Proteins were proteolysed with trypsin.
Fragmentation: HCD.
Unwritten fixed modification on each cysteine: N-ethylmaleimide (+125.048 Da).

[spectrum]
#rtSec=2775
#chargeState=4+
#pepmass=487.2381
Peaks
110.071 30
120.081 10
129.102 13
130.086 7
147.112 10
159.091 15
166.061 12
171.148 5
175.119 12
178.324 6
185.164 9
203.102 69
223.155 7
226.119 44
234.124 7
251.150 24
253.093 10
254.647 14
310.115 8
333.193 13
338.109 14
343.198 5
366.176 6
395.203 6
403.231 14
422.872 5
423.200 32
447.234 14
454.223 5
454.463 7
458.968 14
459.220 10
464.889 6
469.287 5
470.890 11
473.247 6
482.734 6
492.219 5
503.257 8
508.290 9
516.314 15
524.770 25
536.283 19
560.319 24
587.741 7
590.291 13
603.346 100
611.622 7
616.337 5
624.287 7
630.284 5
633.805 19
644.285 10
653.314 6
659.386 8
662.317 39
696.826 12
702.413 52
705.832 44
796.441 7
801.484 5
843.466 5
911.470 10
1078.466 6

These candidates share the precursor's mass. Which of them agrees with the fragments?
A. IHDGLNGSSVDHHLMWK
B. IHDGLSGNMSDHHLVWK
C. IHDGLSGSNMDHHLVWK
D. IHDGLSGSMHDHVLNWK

D, namely IHDGLSGSMHDHVLNWK. Matching b and y ions: 9 for A, 12 for B, 13 for C and 20 for D.

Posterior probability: 99%
Fragment assignments:
* 147.112 = y1
* 333.193 = y2
* 447.234 = y3
* 560.319 = y4
* 659.386 = y5
* 796.441 = y6
* 911.470 = y7
* 524.770 = y8 2+
* 590.291 = y9 2+
* 633.805 = y10 2+
* 422.872 = y10 3+
* 662.317 = y11 2+
* 705.832 = y12 2+
* 470.890 = y12 3+
* 611.622 = y16 3+
* 458.968 = y16 4+
* 251.150 = b2
* 366.176 = b3
* 423.200 = b4
* 536.283 = b5
* 644.285 = b12 2+
* 129.102 = y1-H2O
* 130.086 = y1-NH3
* 653.314 = y11-H2O 2+
* 696.826 = y12-H2O 2+
* 223.155 = a2
* 395.203 = a4
* 508.290 = a5
* 482.734 = p-H2O 4+
* 253.093 = internal HD
* 310.115 = internal HDG
* 110.071 = imm H
* 159.091 = imm W
* 459.220 = y16 4+ M+1